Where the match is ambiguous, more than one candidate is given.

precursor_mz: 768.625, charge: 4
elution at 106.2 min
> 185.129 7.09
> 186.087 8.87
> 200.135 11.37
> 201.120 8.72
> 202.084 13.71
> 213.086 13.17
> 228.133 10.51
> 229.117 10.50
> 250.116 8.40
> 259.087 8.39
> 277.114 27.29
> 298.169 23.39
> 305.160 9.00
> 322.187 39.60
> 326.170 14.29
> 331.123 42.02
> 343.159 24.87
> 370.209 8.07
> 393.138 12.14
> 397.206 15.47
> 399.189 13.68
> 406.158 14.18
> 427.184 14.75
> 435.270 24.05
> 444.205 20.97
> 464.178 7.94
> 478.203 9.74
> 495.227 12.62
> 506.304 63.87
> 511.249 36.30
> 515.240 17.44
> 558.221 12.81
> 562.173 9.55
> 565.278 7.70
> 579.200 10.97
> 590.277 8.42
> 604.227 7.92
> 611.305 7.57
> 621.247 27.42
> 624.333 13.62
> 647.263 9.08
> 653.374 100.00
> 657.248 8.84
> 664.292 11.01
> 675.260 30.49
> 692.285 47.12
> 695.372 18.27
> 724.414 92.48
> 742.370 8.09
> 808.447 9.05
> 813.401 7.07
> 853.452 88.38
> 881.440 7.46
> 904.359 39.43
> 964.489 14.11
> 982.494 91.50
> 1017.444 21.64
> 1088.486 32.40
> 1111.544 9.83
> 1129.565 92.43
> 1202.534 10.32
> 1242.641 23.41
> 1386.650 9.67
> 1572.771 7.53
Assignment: LDNYDAPDIANIAISNELFEEAFAIFR - 0.99
Modified residues: none
Chemical formula: C140H207N33O45
Calculated mass: 3070.4924 Da
Intensity explained: 83%
Protein match: Clathrin heavy chain 1 (Cltc, P11442)
Position in protein: 1047-1073
Neutral mass: 3070.471 Da
Residues the ladder does not order: L1-D2, Y4-D5, P7-D8, I12-A13, S15-E17, F26-R27
Peak labels: int. IA (185.129) | int. AN (186.087) | a2 (201.120) | int. PD (213.086) | int. NI (228.133) | b2 (229.117) | int. FE (277.114) | y2-NH3 (305.160) | y2 (322.187) | int. PDI (326.170) | int. SNE (331.123) | b3 (343.159) | int. ANIA (370.209) | int. DNY (393.138) | int. APDI (397.206) | int. FEE (406.158) | y3 (435.270) | int. ISNE (444.205) | int. NYDA (464.178) | y4 (506.304) | int. PDIAN (511.249) | y9++ (565.278) | b5-NH3 (604.227) | b5 (621.247) | int. PDIANI (624.333) | y5 (653.374) | a6 (664.292) | b6-NH3 (675.260) | b6 (692.285) | y6 (724.414) | y7 (853.452) | b8 (904.359) | y8-H2O (964.489) | y8 (982.494) | b9 (1017.444) | b10 (1088.486) | y9-H2O (1111.544) | y9 (1129.565) | b11 (1202.534) | y10 (1242.641) | b13 (1386.650) | y13 (1572.771)

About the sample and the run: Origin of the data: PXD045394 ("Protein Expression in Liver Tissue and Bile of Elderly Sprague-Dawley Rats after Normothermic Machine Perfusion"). The sample was prepared from Rattus norvegicus. Sample details: strain: Sprague-Dawley; material: liver tissue. Protease: trypsin. The instrument used was impact II.